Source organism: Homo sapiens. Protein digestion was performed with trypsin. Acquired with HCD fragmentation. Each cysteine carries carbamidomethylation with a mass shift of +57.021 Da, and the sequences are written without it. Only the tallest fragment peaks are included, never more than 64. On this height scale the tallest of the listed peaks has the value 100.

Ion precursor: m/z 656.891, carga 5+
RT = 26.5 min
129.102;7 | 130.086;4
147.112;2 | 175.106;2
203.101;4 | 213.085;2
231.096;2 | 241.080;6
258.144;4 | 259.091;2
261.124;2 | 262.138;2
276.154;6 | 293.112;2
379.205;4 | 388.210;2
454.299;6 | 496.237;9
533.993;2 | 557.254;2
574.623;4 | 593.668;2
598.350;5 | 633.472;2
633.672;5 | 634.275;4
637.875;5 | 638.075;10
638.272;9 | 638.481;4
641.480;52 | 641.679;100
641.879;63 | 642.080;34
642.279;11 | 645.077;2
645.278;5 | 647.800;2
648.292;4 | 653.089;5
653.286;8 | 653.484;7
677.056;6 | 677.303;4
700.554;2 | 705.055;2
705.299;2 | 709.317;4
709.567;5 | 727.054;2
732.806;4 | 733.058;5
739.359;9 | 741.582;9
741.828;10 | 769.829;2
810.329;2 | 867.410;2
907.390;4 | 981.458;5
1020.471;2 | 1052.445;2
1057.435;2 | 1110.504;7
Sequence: [+42.0106]-MTVAHMWFDNQIHEADTTENQSGVSFDK
Posterior probability: 0.90
Calculated monoisotopic mass: 3279.4237 Da | Share of listed intensity explained: 13% | Bond coverage: 7 of 27 | Precursor neutral mass: 3279.419 Da | Order not fixed by the main ion series: M1-T18, S22-V24, S25-F26
Matched peaks: 129.102 y1-18 | 130.086 y1-17 | 147.112 y1 | 262.138 y2 | 496.237 y4 | 647.800 y12-18(2+) | 648.292 y12-17(2+) | 653.286 p-18(5+) | 653.484 p-17(5+) | 739.359 y7 | 867.410 y8 | 981.458 y9 | 1110.504 y10